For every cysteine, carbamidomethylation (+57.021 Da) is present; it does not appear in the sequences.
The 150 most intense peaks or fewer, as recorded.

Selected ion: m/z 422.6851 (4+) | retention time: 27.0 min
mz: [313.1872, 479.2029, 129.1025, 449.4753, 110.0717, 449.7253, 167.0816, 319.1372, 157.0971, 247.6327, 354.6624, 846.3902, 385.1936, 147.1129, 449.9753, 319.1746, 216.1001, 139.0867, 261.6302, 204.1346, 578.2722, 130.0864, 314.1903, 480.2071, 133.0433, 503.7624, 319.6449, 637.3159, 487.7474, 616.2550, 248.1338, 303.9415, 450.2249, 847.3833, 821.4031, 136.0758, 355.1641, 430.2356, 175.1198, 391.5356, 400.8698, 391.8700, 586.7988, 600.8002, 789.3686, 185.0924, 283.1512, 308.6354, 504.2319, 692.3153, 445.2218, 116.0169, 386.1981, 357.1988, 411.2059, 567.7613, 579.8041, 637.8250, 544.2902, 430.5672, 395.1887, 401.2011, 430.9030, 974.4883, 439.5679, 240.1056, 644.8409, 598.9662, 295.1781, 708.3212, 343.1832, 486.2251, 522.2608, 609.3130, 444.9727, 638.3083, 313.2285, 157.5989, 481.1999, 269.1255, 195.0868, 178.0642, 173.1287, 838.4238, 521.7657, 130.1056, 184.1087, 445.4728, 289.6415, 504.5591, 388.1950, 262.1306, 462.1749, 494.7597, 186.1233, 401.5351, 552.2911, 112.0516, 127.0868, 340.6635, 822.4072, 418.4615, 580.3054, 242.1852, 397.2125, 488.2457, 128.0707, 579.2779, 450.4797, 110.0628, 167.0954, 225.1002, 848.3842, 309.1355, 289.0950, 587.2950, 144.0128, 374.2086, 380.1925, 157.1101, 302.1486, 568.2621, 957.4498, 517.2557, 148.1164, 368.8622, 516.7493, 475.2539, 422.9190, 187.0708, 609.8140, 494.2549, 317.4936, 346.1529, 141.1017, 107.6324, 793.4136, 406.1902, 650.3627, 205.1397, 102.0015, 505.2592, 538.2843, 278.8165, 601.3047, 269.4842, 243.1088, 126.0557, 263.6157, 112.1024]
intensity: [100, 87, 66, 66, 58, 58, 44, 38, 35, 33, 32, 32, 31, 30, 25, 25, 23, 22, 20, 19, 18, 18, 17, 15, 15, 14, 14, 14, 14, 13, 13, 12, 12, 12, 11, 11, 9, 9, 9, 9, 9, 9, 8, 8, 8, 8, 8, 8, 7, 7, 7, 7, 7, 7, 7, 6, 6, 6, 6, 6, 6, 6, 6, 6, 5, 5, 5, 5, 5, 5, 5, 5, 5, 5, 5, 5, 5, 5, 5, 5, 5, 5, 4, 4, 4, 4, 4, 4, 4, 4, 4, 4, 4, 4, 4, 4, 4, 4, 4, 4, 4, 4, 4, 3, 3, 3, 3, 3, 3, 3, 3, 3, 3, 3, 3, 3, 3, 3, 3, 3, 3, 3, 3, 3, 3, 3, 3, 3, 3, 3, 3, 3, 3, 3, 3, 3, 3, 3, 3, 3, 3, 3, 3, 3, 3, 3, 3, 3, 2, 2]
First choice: CQAGHYGNAIHGSCR
ID confidence: 90%
Mods: only the fixed ones
Share of listed intensity explained: 16%
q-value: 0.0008
Organism: Mus musculus
Measured neutral mass: 1686.711 Da
Order not fixed by the main ion series: C1-Q2, A3-H5, G7-I10, G12-C14
Annotation:
| m/z | ion |
|---|---|
| 175.1198 | y1 |
| 479.2029 | y4 |
| 240.1056 | y4++ |
| 616.2550 | y5 |
| 308.6354 | y5++ |
| 486.2251 | y9++ |
| 567.7613 | y10++ |
| 289.0950 | b2 |
| 157.1101 | y1-H2O |
| 462.1749 | y4-NH3 |
| 133.0433 | a1 |
| 110.0717 | imm(H) |
| 136.0758 | imm(Y) |
| 309.1355 | y5++ 13C |
| 480.2071 | y4 13C |
| 568.2621 | y10++ 13C |

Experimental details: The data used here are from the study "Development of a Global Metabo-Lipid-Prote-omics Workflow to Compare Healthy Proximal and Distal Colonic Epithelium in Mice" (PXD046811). In terms of species, the sample is from Mus musculus. Conditions of this sample: genotype: wild type; health: healthy. The proteins had been digested by trypsin. Fragmentation: HCD; instrument: Q Exactive HF-X.